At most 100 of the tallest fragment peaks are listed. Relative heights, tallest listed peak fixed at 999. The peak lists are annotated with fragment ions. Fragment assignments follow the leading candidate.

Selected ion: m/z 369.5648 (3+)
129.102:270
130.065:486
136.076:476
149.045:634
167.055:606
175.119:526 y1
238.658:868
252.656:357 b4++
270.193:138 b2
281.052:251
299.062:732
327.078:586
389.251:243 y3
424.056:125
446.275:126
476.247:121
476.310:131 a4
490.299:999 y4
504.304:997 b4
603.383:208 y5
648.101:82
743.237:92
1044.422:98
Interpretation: IRPHITTLR
Estimated confidence: firm
Competing matches: none close
PTMs: none
Chemical formula: C49H87N17O12
Monoisotopic mass: 1105.6720 Da
Precursor error: +0.5 ppm
Share of listed intensity explained: 39%
Cleavages seen: 5 of 8
Protein: Pumilio homolog 2 (PUM2, Q8TB72)
Organism: Homo sapiens
Neutral mass: 1105.673 Da
Residues the ladder does not order: I1-R2, P3-H4, T7-L8

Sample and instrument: Species: Homo sapiens. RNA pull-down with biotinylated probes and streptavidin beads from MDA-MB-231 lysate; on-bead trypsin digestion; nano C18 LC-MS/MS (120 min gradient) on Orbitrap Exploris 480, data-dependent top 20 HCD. Conditions of this sample: strain: MDA-MB-231; material: cell lysate; extract: RNA pull-down with biotinylated antisense probe, on-bead tryptic digest. Digest: trypsin. Instrument: Orbitrap Exploris 480 (fragmentation by HCD).